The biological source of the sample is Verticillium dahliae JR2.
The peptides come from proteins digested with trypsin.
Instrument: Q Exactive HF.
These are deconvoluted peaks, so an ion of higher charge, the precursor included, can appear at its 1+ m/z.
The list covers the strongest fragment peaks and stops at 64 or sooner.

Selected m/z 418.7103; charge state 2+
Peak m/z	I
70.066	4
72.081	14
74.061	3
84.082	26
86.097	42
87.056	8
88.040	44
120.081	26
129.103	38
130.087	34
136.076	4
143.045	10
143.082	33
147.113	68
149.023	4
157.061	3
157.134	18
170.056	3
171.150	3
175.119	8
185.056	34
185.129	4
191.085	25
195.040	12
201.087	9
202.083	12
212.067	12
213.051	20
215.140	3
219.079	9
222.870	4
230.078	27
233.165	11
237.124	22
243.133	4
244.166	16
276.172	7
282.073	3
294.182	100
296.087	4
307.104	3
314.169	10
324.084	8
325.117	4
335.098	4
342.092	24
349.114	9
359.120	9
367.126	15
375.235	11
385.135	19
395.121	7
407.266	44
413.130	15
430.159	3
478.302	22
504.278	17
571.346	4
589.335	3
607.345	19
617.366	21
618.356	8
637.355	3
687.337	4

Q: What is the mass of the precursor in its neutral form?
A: A neutral mass of 835.406 Da follows from (m/z − 1.00728) × 2.

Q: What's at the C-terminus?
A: Lysine (K)

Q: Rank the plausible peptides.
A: DNEALFK
Reliability: 99%

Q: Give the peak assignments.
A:
84.08 → imm K-NH3
86.10 → imm L/I
87.06 → imm N
88.04 → a1
120.08 → imm F
129.10 → y1-H2O
130.09 → y1-NH3
147.11 → y1
157.13 → AL-CO internal
185.13 → AL internal
201.09 → EA internal
202.08 → a2
212.07 → b2-H2O
213.05 → b2-NH3
230.08 → b2
276.17 → y2-H2O
294.18 → y2
314.17 → EAL internal
342.09 → b3-NH3
359.12 → b3
407.27 → y3
413.13 → b4-NH3
430.16 → b4
478.30 → y4
589.34 → y5-H2O
607.35 → y5

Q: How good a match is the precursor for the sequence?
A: Theory gives m/z 418.7111; the error is then -1.8 ppm.